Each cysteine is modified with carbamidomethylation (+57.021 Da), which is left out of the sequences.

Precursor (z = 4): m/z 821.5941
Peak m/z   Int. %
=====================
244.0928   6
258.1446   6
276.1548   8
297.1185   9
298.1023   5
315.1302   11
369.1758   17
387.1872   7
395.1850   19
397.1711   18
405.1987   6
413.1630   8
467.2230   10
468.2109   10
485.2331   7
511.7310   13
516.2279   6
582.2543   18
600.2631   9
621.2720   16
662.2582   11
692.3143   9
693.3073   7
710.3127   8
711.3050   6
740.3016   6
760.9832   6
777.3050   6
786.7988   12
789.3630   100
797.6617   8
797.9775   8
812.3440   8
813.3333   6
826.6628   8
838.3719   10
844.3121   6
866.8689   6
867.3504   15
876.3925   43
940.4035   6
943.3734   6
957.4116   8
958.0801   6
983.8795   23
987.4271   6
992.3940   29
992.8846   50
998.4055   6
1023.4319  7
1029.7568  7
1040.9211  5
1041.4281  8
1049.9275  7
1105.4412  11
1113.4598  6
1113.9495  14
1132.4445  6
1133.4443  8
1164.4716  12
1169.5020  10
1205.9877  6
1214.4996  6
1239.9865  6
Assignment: QADVADQQTTELPAENGETENQSPASEEEK, carrying a calcium ion in place of two protons (+37.947 Da) at an undetermined site, tentative, 40%
Observed mass: 3282.347 Da
Labelled peaks:
internal-DQ 244.0928
y_2-H2O 258.1446
y_2 276.1548
b_3-H2O 297.1185
b_3-NH3 298.1023
b_3 315.1302
y_3-H2O 387.1872
y_7^2 395.1850
b_4-NH3 397.1711
y_3 405.1987
b_5-H2O 467.2230
b_5-NH3 468.2109
b_5 485.2331
y_4-H2O 516.2279
b_6-H2O 582.2543
b_6 600.2631
y_5 621.2720
y_6 692.3143
b_7-H2O 710.3127
b_7-NH3 711.3050
y_14^2 786.7988
y_7 789.3630
b_8-H2O 838.3719
y_8 876.3925
b_9-NH3 940.4035
y_18-NH3^2 983.8795
y_9-NH3 987.4271
y_18^2 992.3940
y_20^2 1113.4598
b_11-H2O 1169.5020
y_22-NH3^2 1205.9877
y_22^2 1214.4996

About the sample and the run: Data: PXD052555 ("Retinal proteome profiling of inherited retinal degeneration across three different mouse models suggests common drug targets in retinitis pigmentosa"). The sample comes from Mus musculus. The sample: material: retina; genotype: wild type; health: healthy; time: postnatal day 38; setting: dark rearing to postnatal day 28, then cyclic light rearing for 9 days; sex: female. Protease used: trypsin. How were the spectra acquired? On Q Exactive, using HCD.